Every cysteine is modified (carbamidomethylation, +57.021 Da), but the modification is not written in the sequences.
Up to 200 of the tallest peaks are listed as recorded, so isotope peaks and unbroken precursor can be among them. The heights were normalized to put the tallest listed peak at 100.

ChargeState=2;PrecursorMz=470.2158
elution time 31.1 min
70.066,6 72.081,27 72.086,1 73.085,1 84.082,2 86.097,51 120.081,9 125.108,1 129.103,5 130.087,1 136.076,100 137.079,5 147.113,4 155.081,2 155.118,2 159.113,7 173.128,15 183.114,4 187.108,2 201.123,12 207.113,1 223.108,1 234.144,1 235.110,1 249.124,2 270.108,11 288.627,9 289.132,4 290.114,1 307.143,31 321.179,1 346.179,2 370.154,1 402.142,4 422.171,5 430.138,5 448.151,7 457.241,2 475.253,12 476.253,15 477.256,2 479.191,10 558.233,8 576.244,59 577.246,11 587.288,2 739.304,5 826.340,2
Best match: LSYPGDCK
How sure: secure
PTMs: only the fixed ones | Chemical formula: C40H62N10O14S | Precursor error: +0.3 ppm | Intensity explained: 78% | Bond coverage: 7 of 7 | Order taken from the database: none
Fragment matches:
imm. P 70.066
imm. K-NH3 84.082
imm. L/I 86.097
y1-H2O+ 129.103
y1-NH3+ 130.087
imm. Y 136.076
imm. Y iso1 137.079
y1+ 147.113
int PG 155.081
a2+ 173.128
b2-H2O+ 183.114
b2+ 201.123
int PGD 270.108
y5++ 288.627
y2-H2O+ 289.132
y2-NH3+ 290.114
y2+ 307.143
b3-H2O+ 346.179
y6++ 370.154
y3+ 422.171
int PGDC 430.138
y4+ 479.191
y5-H2O+ 558.233
y5+ 576.244
y5+ iso1 577.246
y6+ 739.304
y7+ 826.340

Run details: This sample is of Dreissena polymorpha origin. Proteolysis was carried out with trypsin. Instrument: Q Exactive HF.